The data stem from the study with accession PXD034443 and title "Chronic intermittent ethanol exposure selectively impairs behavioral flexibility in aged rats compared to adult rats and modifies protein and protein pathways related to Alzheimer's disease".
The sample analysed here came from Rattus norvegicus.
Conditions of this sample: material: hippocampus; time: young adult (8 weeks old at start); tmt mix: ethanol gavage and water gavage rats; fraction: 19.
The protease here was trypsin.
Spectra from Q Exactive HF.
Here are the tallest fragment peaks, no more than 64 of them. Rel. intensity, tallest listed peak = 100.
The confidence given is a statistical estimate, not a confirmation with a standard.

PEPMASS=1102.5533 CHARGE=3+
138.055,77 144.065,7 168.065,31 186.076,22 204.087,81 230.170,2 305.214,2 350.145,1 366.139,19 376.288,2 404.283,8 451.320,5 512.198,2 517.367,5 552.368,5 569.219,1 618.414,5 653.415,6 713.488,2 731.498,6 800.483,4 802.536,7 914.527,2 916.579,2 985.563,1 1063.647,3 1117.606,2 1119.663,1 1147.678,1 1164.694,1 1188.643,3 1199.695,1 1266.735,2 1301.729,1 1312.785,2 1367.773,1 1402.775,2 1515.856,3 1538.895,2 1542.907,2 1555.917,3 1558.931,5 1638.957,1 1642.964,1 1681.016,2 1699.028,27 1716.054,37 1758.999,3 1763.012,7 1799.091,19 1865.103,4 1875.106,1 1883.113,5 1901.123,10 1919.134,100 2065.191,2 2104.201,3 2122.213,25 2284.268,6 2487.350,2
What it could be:
  [TMTpro]-VLTLANFTTK[TMTpro] carrying about 1590 Da of N-glycan of unsettled composition, 90%
Identified fragments:
138.055,77(ox HexNAc fragment) 144.065,7(ox HexNAc fragment) 168.065,31(ox HexNAc-2H2O) 186.076,22(ox HexNAc-H2O) 204.087,81(ox HexNAc) 230.170,2(?) 305.214,2(cleaved tag) 350.145,1(?) 366.139,19(ox HexHexNAc) 376.288,2(a1) 404.283,8(b1) 451.320,5(y1) 512.198,2(?) 517.367,5(b2) 552.368,5(y2) 569.219,1(?) 618.414,5(b3) 653.415,6(y3) 713.488,2(b4-18) 731.498,6(b4) 800.483,4(y4) 802.536,7(b5) 914.527,2(y5) 916.579,2(b6) 985.563,1(y6) 1063.647,3(b7) 1117.606,2(?) 1119.663,1(?) 1147.678,1(b8-17) 1164.694,1(b8) 1188.643,3(?) 1199.695,1(y8) 1266.735,2(?) 1301.729,1(?) 1312.785,2(y9) 1367.773,1(?) 1402.775,2(?) 1515.856,3(?) 1538.895,2(?) 1542.907,2(?) 1555.917,3(?) 1558.931,5(?) 1638.957,1(?) 1642.964,1(?) 1681.016,2(?) 1699.028,27(?) 1716.054,37(Y0) 1758.999,3(?) 1763.012,7(?) 1799.091,19(?) 1865.103,4(?) 1875.106,1(?) 1883.113,5(?) 1901.123,10(?) 1919.134,100(Y1) 2065.191,2(?) 2104.201,3(?) 2122.213,25(Y2) 2284.268,6(Y3) 2487.350,2(?)